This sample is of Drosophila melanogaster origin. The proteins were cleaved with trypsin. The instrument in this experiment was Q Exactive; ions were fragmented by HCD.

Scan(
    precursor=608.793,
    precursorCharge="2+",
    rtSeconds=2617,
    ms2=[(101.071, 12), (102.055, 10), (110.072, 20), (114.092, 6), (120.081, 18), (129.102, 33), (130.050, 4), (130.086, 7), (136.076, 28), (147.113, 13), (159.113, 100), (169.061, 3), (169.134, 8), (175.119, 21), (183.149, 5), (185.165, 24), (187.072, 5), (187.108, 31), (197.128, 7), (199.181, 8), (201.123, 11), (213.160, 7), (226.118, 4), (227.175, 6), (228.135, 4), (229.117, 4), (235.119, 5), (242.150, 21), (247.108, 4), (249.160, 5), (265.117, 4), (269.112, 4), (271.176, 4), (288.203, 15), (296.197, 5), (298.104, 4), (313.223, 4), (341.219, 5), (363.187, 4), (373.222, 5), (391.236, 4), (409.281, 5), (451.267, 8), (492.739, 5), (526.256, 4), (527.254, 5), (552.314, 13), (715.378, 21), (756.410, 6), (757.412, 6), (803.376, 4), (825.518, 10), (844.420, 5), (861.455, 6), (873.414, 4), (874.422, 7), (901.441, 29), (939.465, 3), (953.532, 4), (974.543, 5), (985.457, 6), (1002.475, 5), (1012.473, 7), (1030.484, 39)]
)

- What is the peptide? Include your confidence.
  SVEGEYTYLR
Reliability: 99%

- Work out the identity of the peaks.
  102.055 = Imm-E | 136.076 = Imm-Y | 159.113 = a2+ | 169.061 = internal-EG-H2O | 175.119 = y1+ | 187.072 = internal-EG | 187.108 = b2+ | 201.123 = internal-VE-CO | 229.117 = internal-VE | 247.108 = internal-YT-H2O | 265.117 = internal-YT | 271.176 = y2-NH3+ | 288.203 = y2+ | 451.267 = y3+ | 552.314 = y4+ | 715.378 = y5+ | 844.420 = y6+ | 901.441 = y7+ | 1012.473 = y8-H2O+ | 1030.484 = y8+

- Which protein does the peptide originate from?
  FACT complex subunit spt16 (dre4, Q8IRG6), residues 566 to 575.

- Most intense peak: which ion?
  m/z 159.113: a2+, the first 2 residues (SV), charge 1+, minus CO.

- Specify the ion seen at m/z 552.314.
  The ion y4+ gives the peak at m/z 552.314; it corresponds to the last 4 residues (TYLR), charge 1+.